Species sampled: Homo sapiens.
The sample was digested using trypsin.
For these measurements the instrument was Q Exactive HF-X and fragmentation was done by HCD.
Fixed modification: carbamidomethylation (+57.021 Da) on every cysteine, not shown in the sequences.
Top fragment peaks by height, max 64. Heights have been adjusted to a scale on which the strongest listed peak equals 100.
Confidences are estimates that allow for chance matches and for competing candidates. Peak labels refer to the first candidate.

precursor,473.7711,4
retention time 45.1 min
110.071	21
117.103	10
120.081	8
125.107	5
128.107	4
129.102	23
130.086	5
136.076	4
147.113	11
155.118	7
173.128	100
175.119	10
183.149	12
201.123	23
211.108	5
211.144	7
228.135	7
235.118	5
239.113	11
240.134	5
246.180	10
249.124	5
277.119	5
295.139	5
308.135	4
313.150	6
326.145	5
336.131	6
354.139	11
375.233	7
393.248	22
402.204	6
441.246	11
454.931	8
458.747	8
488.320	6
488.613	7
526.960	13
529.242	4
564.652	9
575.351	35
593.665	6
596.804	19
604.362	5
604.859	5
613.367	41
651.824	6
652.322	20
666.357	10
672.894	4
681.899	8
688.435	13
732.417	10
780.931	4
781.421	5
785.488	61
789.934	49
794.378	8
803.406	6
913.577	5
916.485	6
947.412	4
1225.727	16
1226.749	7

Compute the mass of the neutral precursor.
From (m/z − 1.00728) × 4 we get 1891.055 Da.

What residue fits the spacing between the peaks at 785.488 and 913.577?
With a residue mass of 128.095, lysine (K) matches the gap of 128.089.

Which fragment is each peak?
ion	m/z
a2	173.128
y7	785.488
y14++	789.934
y11++	613.367
y5	575.351
b2	201.123
y7++	393.248
H immonium	110.071
y11	1225.727
y14+++	526.960
y6	688.435
int(PL-CO)	183.149
int(PSQK)	441.246
int(TH)	239.113
int(N(+0.98)TH)	354.139
y13++	732.417
y1	175.119
y15+++	564.652
y12+++	454.931
y12++	681.899
y3	375.233
y13+++	488.613
int(PL)	211.144
y16+++	593.665
int(N(+0.98)TH-H2O)	336.131
y4	488.320
int(PSQ)	313.150
int(HP)	235.118
int(PSQ-H2O)	295.139
y14-NH3++	781.421
y11-NH3++	604.859
y8	913.577
y11-H2O++	604.362
y12-H2O++	672.894
y14-H2O++	780.931

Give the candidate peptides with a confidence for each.
LSIN(+0.98)THPSQKPLSITVR
Conf.: very strong, 98%
Close rivals: none